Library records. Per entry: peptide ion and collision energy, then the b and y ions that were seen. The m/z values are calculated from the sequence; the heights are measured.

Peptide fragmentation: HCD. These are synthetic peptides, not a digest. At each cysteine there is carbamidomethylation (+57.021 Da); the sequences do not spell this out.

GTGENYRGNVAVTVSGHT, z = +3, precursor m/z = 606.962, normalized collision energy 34
120.066 | 667 = y1
129.066 | 174 = y2++
159.076 | 697 = b2
216.098 | 230 = b3
257.124 | 580 = y2
314.146 | 277 = y3
345.140 | 127 = b4
401.178 | 702 = y4
418.188 | 232 = b8++
500.246 | 402 = y5
560.263 | 213 = b11++
601.294 | 1000 = y6
700.362 | 485 = y7
737.873 | 289 = y14++
771.400 | 466 = y8
830.906 | 339 = y16++
949.412 | 193 = b9
1119.518 | 221 = b11

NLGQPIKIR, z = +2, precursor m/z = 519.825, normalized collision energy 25
175.119 | 82 = y1
228.134 | 544 = b2
285.156 | 80 = b3
288.203 | 42 = y2
313.721 | 31 = y5++
377.750 | 12 = y6++
406.261 | 404 = y7++
413.214 | 209 = b4
416.298 | 52 = y3
462.803 | 195 = y8++
623.351 | 15 = b6
626.435 | 1000 = y5
754.493 | 119 = y6
811.515 | 758 = y7
864.530 | 54 = b8

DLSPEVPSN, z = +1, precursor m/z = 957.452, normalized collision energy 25
133.061 | 7 = y1
220.093 | 32 = y2
229.118 | 13 = b2
316.150 | 58 = b3
317.146 | 1000 = y3
413.203 | 107 = b4
416.214 | 112 = y4
542.246 | 280 = b5
641.314 | 922 = b6
642.309 | 410 = y6
729.341 | 72 = y7
738.367 | 20 = b7
825.399 | 23 = b8

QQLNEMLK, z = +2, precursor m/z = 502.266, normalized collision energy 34
147.113 | 1000 = y1
257.124 | 96 = b2
260.197 | 680 = y2
370.208 | 12 = b3
391.237 | 479 = y3
484.251 | 165 = b4
520.280 | 362 = y4
613.294 | 19 = b5
634.323 | 866 = y5
747.407 | 852 = y6
875.466 | 43 = y7

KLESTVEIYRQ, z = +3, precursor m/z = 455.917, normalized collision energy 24
147.076 | 140 = y1
233.624 | 67 = y3++
242.186 | 12 = b2
290.166 | 194 = y4++
303.178 | 189 = y2
329.692 | 36 = b6++
354.687 | 50 = y5++
371.229 | 41 = b3
394.213 | 53 = b7++
404.222 | 38 = y6++
458.261 | 25 = b4
466.241 | 1000 = y3
559.309 | 794 = b5
579.325 | 794 = y4
610.338 | 152 = b10++
658.377 | 565 = b6
708.367 | 906 = y5
787.420 | 473 = b7
807.436 | 29 = y6
900.504 | 27 = b8

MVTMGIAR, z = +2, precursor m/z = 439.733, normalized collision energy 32
175.119 | 303 = y1
231.116 | 168 = b2
246.156 | 29 = y2
274.155 | 8 = y5++
332.164 | 63 = b3
359.240 | 20 = y3
416.262 | 294 = y4
547.302 | 201 = y5
648.350 | 1000 = y6
747.418 | 155 = y7

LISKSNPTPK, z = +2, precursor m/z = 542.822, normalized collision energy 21
227.175 | 327 = b2
244.166 | 465 = y2
314.207 | 45 = b3
429.738 | 858 = y8++
442.266 | 38 = y4
486.280 | 109 = y9++
643.341 | 304 = y6
771.436 | 116 = y7
841.478 | 363 = b8
858.468 | 1000 = y8

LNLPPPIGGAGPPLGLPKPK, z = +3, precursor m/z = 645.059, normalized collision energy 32
147.113 | 35 = y1
228.134 | 37 = b2
244.166 | 146 = y2
425.281 | 44 = y8++
438.271 | 174 = b4
469.313 | 140 = y4
473.808 | 36 = y9++
535.324 | 30 = b5
582.397 | 14 = y5
632.377 | 26 = b6
639.419 | 106 = y6
651.401 | 78 = y14++
699.927 | 369 = y15++
748.453 | 1000 = y16++
752.503 | 29 = y7
796.980 | 32 = y17++
802.482 | 69 = b8
849.556 | 79 = y8
930.541 | 25 = b10
946.608 | 16 = y9
987.562 | 19 = b11
1084.615 | 37 = b12
1301.794 | 61 = y14
1398.847 | 54 = y15